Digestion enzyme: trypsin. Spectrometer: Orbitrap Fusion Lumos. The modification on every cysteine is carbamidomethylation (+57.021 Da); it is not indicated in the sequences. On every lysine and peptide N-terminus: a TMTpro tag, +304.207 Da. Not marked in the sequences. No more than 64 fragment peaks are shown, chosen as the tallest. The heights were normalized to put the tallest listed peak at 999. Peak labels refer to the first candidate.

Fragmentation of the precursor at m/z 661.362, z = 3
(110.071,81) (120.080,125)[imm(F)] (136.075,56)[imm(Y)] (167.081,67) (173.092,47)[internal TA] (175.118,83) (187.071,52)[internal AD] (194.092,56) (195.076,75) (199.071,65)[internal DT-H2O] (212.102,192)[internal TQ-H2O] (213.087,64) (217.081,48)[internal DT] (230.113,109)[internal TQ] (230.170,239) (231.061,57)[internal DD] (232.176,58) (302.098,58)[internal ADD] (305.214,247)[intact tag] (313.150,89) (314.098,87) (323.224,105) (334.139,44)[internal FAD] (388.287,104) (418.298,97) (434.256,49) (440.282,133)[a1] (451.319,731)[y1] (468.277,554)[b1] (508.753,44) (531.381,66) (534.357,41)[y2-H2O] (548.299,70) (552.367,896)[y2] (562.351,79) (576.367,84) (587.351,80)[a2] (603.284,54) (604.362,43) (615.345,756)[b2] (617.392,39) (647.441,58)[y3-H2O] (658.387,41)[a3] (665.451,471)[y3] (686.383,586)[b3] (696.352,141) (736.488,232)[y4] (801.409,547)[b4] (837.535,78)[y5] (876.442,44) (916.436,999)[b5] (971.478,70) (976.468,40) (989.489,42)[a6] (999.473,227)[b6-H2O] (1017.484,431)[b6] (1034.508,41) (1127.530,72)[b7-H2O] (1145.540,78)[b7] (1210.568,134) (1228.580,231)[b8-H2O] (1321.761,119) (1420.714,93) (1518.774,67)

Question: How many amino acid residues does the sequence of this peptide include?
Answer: It has 12 residues.

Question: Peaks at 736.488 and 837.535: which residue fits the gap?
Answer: The residue mass of threonine (T) is 101.048, which matches the gap of 101.047.

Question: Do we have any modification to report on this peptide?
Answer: No modifications to list.

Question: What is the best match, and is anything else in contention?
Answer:
* YFADDTQTALTK, 99%

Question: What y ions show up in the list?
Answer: y1, y2, y3, y4 and y5.

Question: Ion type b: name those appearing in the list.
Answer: b1, b2, b3, b4, b5, b6 and b7.